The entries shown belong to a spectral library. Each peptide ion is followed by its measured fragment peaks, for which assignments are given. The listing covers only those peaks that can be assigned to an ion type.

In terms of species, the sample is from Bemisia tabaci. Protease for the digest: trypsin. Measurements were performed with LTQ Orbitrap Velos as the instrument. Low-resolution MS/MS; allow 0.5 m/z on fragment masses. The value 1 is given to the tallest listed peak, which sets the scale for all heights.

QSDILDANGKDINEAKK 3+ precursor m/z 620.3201
BEGIN PEAKS
	473.48 0.039 (y(8)++)
	539.34 0.035 (b(5)-H2O)
	540.29 0.081 (b(5)-NH3)
	541.32 0.039 (b(5)-NH3 M+1)
	571.68 0.102 (b(16)+++ or y(16)-H2O+++)
	594.55 0.458 (y(11)++)
	652.02 0.542 (y(12)++)
	654.34 0.188 (b(6)-H2O)
	708.58 1.000 (y(13)++)
	725.34 0.043 (b(7)-H2O)
	765.05 0.102 (y(14)++)
	817.49 0.054 (y(7))
	822.63 0.263 (y(15)++)
	857.12 0.081 (b(16)++ or y(16)-H2O++)
END PEAKS
ID confidence: confident

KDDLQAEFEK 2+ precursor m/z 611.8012
BEGIN PEAKS
	226.21 0.063 (b(2)-H2O)
	534.18 0.055 (y(4)-H2O)
	552.25 0.136 (y(4))
	583.29 0.122 (b(5)-NH3)
	600.20 0.167 (b(5))
	602.59 0.435 (precursor-H2O++)
	623.26 0.336 (y(5))
	624.29 0.083 (y(5) M+1)
	733.27 0.072 (y(6)-H2O)
	734.32 0.111 (y(6)-NH3)
	751.34 0.242 (y(6))
	752.34 0.109 (y(6) M+1)
	782.40 0.058 (b(7)-H2O)
	783.30 0.076 (b(7)-NH3)
	800.30 0.295 (b(7))
	801.32 0.090 (b(7) M+1)
	864.41 0.465 (y(7))
	865.36 0.163 (y(7) M+1)
	947.40 0.164 (b(8))
	948.31 0.083 (b(8) M+1)
	1059.34 0.061 (b(9)-NH3)
	1094.33 1.000 (y(9))
	1095.30 0.467 (y(9) M+1)
END PEAKS
ID confidence: confident

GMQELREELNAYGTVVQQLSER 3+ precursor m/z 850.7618
BEGIN PEAKS
	504.29 0.115 (y(4))
	632.19 0.248 (y(5))
	636.38 0.267 (b(11)++)
	718.04 0.252 (b(12)++)
	760.42 0.362 (y(6))
	837.50 1.000 (b(15)-H2O++)
	859.41 0.615 (y(7))
	860.48 0.134 (y(7) M+1)
	958.52 0.173 (y(8))
	959.61 0.125 (y(8) M+1)
	1023.93 0.254 (b(18)++)
	1080.56 0.814 (b(19)++)
	1188.72 0.218 (b(21)++)
	1271.48 0.093 (b(11))
END PEAKS
ID confidence: confident

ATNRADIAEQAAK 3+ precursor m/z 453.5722
BEGIN PEAKS
	173.13 0.060 (b(2))
	201.19 0.030 (y(2)-NH3)
	218.23 0.034 (y(2))
	309.55 0.170 (y(6)++)
	315.50 0.086 (b(6)++)
	358.12 0.415 (y(10)+++)
	366.15 0.148 (y(7)++)
	407.62 0.278 (b(8)++)
	471.98 0.092 (b(9)++)
	514.37 0.051 (b(5))
	535.88 0.074 (b(10)++)
	546.31 0.663 (y(5))
	547.29 0.188 (y(5) M+1)
	571.48 0.138 (b(11)++)
	594.02 1.000 (y(11)++)
	606.96 0.150 (b(12)++)
	611.28 0.029 (b(6)-H2O)
	617.33 0.803 (y(6))
	618.32 0.184 (y(6) M+1)
	629.32 0.301 (b(6))
	630.29 0.065 (b(6) M+1)
	644.53 0.129 (y(12)++)
	730.40 0.078 (y(7))
	731.40 0.032 (y(7) M+1)
	742.36 0.213 (b(7))
	743.33 0.062 (b(7) M+1)
	813.41 0.037 (b(8))
END PEAKS
ID confidence: confident